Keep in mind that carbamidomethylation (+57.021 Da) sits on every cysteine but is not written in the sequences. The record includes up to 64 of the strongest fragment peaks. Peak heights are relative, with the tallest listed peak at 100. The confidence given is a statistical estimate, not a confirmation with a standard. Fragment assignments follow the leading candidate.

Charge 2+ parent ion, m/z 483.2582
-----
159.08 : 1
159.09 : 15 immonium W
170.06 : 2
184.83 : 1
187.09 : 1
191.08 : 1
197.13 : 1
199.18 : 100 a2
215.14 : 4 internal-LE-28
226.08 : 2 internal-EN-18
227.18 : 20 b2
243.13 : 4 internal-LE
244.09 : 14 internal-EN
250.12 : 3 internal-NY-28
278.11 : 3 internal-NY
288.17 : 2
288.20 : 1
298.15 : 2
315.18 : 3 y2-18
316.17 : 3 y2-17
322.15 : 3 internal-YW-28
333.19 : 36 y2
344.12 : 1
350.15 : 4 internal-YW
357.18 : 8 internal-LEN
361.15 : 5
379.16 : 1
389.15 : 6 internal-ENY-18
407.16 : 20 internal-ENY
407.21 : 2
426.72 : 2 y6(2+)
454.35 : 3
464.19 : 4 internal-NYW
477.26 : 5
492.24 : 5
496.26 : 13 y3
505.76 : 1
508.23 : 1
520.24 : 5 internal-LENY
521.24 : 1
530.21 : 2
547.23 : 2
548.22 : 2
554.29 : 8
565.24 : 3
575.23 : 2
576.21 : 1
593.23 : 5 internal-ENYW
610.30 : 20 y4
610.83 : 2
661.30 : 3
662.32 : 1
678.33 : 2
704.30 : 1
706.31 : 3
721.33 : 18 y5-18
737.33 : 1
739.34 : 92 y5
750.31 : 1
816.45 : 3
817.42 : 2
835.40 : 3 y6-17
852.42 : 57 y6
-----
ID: LLENYWK 99%
Elemental formula: C47H68N10O12
Calculated mass: 964.5018 Da
Mass error: +0.0 ppm
Explained intensity: 85%
Precursor neutral mass: 964.502 Da

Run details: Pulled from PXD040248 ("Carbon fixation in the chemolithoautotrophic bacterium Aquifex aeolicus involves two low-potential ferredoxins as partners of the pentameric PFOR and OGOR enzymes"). The material is from Aquifex aeolicus. enzyme=trypsin. Setup: Q Exactive, HCD.